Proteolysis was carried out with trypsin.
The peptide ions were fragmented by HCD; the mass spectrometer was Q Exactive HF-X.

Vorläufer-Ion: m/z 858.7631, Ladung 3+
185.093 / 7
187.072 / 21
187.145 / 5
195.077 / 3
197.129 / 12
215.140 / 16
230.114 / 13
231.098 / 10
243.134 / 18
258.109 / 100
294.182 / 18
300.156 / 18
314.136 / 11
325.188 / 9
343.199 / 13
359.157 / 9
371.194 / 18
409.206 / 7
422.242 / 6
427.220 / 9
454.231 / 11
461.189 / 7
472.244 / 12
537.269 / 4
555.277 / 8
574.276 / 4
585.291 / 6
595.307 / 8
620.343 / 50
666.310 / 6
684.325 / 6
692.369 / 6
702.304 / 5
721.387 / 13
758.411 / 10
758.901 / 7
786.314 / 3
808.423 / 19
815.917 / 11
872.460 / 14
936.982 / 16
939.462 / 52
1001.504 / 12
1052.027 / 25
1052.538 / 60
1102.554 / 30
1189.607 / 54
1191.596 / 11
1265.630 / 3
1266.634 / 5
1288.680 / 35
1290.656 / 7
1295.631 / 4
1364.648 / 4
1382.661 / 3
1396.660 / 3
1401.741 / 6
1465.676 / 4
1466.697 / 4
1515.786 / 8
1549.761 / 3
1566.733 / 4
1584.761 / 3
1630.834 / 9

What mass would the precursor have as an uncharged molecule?
2573.267 Da, which is the difference m/z − 1.00728 multiplied by 3.

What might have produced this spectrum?
AGELTTEEIDNIVHIMSTPTQFK
Est. probability: 99%
Other contenders: none

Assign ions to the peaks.
187.072 -> int(GE), 187.145 -> int(LT-CO), 197.129 -> int(LT-H2O), 215.140 -> int(LT), 230.114 -> a3, 231.098 -> int(TE), 243.134 -> int(EL), 258.109 -> b3, 294.182 -> y2, 300.156 -> int(GEL), 343.199 -> a4, 371.194 -> b4, 422.242 -> y3, 454.231 -> b5-H2O, 461.189 -> int(TTEE), 472.244 -> b5, 555.277 -> b6-H2O, 595.307 -> y10++, 620.343 -> y5, 684.325 -> b7-H2O, 721.387 -> y6, 758.411 -> y13++, 808.423 -> y7, 815.917 -> y14++, 872.460 -> y15++, 936.982 -> y16++, 939.462 -> y8, 1001.504 -> y17++, 1052.027 -> y18++, 1052.538 -> y9, 1102.554 -> y19++, 1189.607 -> y10, 1288.680 -> y11, 1630.834 -> y14

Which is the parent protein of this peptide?
40S ribosomal protein S18, putative (PF3D7_1126200, Q8IIA2), residues 58 to 80.

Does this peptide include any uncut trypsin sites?
Zero.